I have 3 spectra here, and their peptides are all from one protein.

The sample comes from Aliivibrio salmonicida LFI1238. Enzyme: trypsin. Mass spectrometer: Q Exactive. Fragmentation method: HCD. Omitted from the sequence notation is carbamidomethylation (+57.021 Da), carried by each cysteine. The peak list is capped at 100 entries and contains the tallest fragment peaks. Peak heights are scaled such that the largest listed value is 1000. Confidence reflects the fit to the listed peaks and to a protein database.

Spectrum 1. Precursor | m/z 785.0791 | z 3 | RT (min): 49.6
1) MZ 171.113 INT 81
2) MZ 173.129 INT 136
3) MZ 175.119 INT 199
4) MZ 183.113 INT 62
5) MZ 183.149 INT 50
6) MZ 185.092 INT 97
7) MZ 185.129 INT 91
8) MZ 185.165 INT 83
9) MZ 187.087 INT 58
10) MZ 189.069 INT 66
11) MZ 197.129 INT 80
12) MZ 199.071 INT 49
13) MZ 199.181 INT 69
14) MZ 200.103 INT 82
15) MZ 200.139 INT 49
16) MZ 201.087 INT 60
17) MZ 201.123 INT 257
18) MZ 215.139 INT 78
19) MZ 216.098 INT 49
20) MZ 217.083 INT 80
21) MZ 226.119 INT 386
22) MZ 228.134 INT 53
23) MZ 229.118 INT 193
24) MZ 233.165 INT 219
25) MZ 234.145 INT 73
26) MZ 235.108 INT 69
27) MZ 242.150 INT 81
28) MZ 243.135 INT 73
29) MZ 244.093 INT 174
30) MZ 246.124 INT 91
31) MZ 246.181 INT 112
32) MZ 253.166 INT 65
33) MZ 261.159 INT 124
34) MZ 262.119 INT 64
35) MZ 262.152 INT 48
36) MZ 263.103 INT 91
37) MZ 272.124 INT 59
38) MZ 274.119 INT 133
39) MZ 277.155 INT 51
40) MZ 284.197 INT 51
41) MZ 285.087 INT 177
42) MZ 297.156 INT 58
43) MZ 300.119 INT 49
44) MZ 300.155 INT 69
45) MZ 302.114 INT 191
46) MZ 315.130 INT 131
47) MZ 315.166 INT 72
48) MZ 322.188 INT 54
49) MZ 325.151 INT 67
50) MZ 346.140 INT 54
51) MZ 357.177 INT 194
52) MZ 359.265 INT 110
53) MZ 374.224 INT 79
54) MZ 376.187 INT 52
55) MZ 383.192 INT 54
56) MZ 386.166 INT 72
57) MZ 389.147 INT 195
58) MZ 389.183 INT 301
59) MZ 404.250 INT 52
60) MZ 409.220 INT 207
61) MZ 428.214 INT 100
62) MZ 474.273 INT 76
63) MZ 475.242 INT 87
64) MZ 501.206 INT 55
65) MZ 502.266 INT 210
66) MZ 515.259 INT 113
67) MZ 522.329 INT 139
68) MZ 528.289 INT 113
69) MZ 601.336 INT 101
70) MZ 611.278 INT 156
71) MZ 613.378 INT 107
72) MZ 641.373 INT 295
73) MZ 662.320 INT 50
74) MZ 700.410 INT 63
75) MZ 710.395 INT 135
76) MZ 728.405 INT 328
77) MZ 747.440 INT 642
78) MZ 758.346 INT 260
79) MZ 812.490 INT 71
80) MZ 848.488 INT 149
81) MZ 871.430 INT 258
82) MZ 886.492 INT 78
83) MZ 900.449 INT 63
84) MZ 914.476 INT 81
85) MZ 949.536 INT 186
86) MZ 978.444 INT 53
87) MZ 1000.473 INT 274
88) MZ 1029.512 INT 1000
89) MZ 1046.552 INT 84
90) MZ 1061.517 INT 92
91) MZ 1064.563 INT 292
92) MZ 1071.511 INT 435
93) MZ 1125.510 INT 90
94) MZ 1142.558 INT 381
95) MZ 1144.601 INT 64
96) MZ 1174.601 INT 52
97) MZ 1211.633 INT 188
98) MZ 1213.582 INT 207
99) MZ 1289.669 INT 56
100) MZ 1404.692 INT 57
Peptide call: IRGNSLSWDLFDTTPQYLVK
Confidence: 0.99
Matched peaks: 246.181 = y2 +VK; 359.265 = y3 +L; 522.329 = y4 +Y; 747.440 = y6 +PQ; 374.224 = y6++; 848.488 = y7 +T; 949.536 = y8 +T; 1064.563 = y9 +D; 1211.633 = y10 +F; 528.289 = b5; 641.373 = b6 +L; 728.405 = b7 +S; 1029.512 = b9 +WD; 515.259 = b9++; 1289.669 = b11 +LF; 1404.692 = b12 +D; 1046.552 = y9-H2O; 253.166 = b2-NH3; 710.395 = b7-H2O; 613.378 = a6; 700.410 = a7; 297.156 = internal NSL-H2O; 300.155 = internal TTP; 315.166 = internal NSL; 376.187 = internal DLF; 389.147 = internal SWD; 389.183 = internal PQY; 428.214 = internal TTPQ; 502.266 = internal PQYL; 601.336 = internal PQYLV

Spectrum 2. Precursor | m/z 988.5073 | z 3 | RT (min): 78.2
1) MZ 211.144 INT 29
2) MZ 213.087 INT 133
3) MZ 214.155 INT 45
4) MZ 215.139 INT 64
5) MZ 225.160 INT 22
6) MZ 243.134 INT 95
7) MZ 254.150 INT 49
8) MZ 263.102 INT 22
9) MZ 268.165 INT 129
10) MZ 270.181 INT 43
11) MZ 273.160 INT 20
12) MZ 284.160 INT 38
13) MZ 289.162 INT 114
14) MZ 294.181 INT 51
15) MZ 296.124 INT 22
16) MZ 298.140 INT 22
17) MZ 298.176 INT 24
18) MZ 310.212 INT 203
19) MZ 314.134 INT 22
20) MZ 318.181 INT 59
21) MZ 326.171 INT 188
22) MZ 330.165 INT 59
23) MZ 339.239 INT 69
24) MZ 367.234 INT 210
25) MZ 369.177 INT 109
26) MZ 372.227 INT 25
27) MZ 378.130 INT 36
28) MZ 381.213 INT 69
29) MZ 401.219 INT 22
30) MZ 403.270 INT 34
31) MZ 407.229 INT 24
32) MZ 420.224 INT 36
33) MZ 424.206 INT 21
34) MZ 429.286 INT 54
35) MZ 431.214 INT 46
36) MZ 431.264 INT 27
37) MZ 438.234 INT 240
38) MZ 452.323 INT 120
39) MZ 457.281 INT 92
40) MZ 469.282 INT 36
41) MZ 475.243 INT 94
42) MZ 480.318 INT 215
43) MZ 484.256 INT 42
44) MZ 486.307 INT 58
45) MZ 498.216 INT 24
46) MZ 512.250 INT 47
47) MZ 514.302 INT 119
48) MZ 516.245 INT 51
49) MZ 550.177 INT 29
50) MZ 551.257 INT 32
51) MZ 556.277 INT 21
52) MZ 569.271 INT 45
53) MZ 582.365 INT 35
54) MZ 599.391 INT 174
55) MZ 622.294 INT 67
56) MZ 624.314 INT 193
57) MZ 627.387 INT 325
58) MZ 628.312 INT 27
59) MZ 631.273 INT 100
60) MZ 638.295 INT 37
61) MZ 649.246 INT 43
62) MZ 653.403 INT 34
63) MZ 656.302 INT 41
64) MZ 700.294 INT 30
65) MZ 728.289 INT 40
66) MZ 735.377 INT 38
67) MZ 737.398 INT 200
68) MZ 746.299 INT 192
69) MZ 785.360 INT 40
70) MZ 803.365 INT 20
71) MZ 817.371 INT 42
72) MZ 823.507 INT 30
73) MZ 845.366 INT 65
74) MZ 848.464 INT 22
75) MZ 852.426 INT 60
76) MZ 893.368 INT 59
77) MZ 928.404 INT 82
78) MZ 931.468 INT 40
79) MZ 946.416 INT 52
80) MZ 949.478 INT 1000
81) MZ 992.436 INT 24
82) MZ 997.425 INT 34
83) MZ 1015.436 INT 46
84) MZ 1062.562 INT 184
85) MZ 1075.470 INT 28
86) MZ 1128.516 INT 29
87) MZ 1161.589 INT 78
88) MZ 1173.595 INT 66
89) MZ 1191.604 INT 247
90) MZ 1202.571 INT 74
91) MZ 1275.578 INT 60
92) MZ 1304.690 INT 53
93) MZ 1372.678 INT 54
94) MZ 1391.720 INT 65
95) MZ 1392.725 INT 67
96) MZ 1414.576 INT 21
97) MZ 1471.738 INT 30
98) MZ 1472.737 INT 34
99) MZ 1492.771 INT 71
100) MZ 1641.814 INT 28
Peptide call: GLPVLFPVGDFDDVTSIEIPDLWGSFK
Confidence: 0.99
Matched peaks: 294.181 = y2 +FK; 381.213 = y3 +S; 438.234 = y4 +G; 624.314 = y5 +W; 737.398 = y6 +L; 852.426 = y7 +D; 949.478 = y8 +P; 475.243 = y8++; 1062.562 = y9 +I; 1191.604 = y10 +E; 1304.690 = y11 +I; 1391.720 = y12 +S; 1492.771 = y13 +T; 268.165 = b3 +GLP; 367.234 = b4 +V; 480.318 = b5 +L; 627.387 = b6 +F; 823.507 = b8 +PV; 1372.678 = b13; 1471.738 = b14 +V; 420.224 = y4-H2O; 931.468 = y8-H2O; 1173.595 = y10-H2O; 1641.814 = b16-H2O; 339.239 = a4; 452.323 = a5; 599.391 = a6; 211.144 = internal LP; 213.087 = internal PD; 215.139 = internal IE-CO; 243.134 = internal IE; 254.150 = internal PVG; 263.102 = internal DF; 310.212 = internal LPV; 326.171 = internal IPD; 330.165 = internal SIE; 369.177 = internal PVGD; 378.130 = internal DFD; 401.219 = internal FPVG; 431.214 = internal TSIE; 457.281 = internal PVLF; 512.250 = internal PDLW; 516.245 = internal PVGDF; 569.271 = internal PDLWG; 631.273 = internal PVGDFD; 653.403 = internal PVLFPV; 656.302 = internal PDLWGS; 1392.725 = y12 M+1; 1472.737 = b14 M+1

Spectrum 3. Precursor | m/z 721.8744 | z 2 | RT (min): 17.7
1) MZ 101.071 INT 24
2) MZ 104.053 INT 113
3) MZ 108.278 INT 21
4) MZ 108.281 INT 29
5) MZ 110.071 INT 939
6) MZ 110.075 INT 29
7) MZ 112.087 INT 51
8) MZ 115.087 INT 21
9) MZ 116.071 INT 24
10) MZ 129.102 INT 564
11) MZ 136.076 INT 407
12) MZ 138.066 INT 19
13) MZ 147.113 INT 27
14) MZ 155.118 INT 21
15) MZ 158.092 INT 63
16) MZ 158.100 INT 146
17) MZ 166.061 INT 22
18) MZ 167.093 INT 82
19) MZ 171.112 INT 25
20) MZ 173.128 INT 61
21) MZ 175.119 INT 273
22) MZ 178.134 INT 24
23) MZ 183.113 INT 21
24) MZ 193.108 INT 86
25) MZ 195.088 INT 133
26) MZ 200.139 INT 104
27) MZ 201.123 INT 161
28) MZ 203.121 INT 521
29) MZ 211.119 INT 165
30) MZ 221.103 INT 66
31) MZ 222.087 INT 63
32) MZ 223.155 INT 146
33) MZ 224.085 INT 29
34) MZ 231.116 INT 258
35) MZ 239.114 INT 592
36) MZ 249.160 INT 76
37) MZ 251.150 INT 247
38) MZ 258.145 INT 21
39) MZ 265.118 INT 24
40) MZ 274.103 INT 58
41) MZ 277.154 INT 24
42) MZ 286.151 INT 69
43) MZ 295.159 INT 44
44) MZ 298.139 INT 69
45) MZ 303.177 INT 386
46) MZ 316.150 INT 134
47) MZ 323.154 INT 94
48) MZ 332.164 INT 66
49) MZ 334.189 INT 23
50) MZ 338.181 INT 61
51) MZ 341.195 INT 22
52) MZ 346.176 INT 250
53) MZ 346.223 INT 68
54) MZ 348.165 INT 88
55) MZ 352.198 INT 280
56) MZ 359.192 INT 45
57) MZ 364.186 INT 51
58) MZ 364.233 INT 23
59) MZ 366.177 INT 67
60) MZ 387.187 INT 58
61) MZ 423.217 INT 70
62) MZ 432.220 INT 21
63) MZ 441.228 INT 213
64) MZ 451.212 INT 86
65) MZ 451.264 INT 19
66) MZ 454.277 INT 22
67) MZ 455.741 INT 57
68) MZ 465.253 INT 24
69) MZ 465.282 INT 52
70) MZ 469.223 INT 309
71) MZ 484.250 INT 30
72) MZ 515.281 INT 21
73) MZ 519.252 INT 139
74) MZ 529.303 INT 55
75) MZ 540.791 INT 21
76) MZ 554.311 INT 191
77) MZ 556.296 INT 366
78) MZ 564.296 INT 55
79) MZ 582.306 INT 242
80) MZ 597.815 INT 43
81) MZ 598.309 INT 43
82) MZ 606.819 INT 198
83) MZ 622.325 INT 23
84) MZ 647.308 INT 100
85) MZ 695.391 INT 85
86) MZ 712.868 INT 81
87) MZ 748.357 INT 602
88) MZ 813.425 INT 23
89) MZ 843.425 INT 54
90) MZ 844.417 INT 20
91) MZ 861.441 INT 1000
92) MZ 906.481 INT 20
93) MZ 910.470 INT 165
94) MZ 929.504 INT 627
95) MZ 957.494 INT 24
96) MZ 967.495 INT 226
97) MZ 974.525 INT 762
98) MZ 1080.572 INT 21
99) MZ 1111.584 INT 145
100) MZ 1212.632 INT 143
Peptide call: MVTHLLTQSEQR
Confidence: 0.99
Matched peaks: 175.119 = y1 +R; 303.177 = y2 +Q; 432.220 = y3 +E; 519.252 = y4 +S; 647.308 = y5 +Q; 748.357 = y6 +T; 861.441 = y7 +L; 974.525 = y8 +L; 1111.584 = y9 +H; 556.296 = y9++; 1212.632 = y10 +T; 606.819 = y10++; 231.116 = b2 +MV; 332.164 = b3 +T; 469.223 = b4 +H; 582.306 = b5 +L; 695.391 = b6 +L; 158.092 = y1-NH3; 286.151 = y2-NH3; 843.425 = y7-H2O; 844.417 = y7-NH3; 957.494 = y8-NH3; 597.815 = y10-H2O++; 598.309 = y10-NH3++; 451.212 = b4-H2O; 564.296 = b5-H2O; 906.481 = b8-H2O; 203.121 = a2; 441.228 = a4; 554.311 = a5; 712.868 = prec-H2O++; 211.119 = internal TH-CO; 221.103 = internal TH-H2O; 223.155 = internal HL-CO; 239.114 = internal TH; 251.150 = internal HL; 334.189 = internal THL-H2O; 338.181 = internal VTH; 352.198 = internal THL; 364.233 = internal HLL; 451.264 = internal VTHL; 465.282 = internal THLL; 101.071 = immonium Q; 104.053 = immonium M; 110.071 = immonium H; 112.087 = immonium R-NH3
Apparently also in the isolation window: VTYLGPSGSQIGHK/2 at m/z 722.38, with 147.113 = y1; 201.123 = b2; 341.195 = y3; 364.186 = b3; 454.277 = y4; 813.425 = y8; 910.470 = y9; 967.495 = y10; 1080.572 = y11

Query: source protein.
Exported protein (VSAL_I2387, B6EJU0).

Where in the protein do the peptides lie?
MVTHLLTQSEQR (99-110), GLPVLFPVGDFDDVTSIEIPDLWGSFK (154-180), IRGNSLSWDLFDTTPQYLVK (200-219).

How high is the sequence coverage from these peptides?
59 of its 398 residues (15%).